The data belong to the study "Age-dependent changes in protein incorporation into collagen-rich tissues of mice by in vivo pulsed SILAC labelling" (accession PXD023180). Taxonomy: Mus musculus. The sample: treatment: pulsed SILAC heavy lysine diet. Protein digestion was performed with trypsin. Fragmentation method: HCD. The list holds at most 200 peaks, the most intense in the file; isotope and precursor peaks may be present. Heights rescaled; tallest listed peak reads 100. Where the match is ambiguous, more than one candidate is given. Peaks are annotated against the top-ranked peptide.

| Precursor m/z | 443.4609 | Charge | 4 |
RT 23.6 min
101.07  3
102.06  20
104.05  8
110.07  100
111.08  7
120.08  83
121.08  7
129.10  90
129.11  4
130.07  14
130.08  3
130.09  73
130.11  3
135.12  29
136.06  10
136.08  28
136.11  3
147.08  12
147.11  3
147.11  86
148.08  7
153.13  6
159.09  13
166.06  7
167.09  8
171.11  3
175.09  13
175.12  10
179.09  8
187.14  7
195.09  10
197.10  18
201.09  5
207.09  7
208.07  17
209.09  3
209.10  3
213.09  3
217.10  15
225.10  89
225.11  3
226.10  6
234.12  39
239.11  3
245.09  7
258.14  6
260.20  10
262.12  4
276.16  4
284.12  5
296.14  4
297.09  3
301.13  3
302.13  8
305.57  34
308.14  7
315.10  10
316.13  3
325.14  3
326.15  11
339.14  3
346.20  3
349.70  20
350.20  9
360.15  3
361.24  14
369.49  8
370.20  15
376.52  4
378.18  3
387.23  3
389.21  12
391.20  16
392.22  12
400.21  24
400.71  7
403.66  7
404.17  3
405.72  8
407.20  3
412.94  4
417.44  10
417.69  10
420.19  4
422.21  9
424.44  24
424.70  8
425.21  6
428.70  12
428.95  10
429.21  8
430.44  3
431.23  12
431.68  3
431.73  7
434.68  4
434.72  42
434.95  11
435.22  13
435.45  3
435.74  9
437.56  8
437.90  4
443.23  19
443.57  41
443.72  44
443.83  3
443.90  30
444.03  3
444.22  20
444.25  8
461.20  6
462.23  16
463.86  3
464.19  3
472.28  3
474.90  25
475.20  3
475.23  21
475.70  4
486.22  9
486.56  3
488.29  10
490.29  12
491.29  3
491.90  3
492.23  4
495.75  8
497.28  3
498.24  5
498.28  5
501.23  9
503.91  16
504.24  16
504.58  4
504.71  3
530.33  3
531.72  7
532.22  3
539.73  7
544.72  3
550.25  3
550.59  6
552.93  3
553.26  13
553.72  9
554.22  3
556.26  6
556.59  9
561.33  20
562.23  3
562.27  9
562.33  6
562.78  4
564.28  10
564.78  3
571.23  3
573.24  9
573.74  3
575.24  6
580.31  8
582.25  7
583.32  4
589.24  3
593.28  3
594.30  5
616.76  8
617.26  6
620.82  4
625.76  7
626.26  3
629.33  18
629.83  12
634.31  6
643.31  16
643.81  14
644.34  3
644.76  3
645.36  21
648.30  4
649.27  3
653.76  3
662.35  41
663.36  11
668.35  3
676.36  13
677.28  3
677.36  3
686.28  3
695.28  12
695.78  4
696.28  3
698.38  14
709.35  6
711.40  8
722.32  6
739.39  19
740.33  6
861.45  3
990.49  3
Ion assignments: 147.11 y_1; 260.20 y_2; 361.24 y_3; 490.29 y_4; 561.33 y_5; 698.38 y_6; 349.70 y_6++; 861.45 y_7; 431.23 y_7++; 990.49 y_8; 495.75 y_8++; 564.28 y_9++; 376.52 y_9+++; 643.31 y_11++; 474.90 y_12+++; 503.91 y_13+++; 378.18 y_13++++; 552.93 y_14+++; 262.12 b_2; 129.10 y_1-H2O; 130.09 y_1-NH3; 472.28 y_4-H2O; 634.31 y_11-H2O++; 245.09 b_2-NH3; 234.12 a_2; 284.12 int(AET-H2O); 296.14 int(HGT); 302.13 int(AET); 102.06 imm(E); 110.07 imm(H); 120.08 imm(F); 136.08 imm(Y); 111.08 imm(H) 13C; 121.08 imm(F) 13C; 350.20 y_6++ 13C; 431.73 y_7++ 13C; 475.23 y_12+++ 13C; 491.29 y_4 13C; 504.24 y_13+++ 13C; 504.58 y_13+++ 13C2; 562.33 y_5 13C; 564.78 y_9++ 13C; 643.81 y_11++ 13C
Hits:
  NFSHGTHEYHAETIK 0.99
Modifications: none
Calculated mass: 1769.8121 Da
Precursor error: +1.3 ppm
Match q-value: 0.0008
From protein: Pyruvate kinase PKM (Pkm, P52480)
Termini: one end was not made by the enzyme
Residues the ladder does not order: G5-T6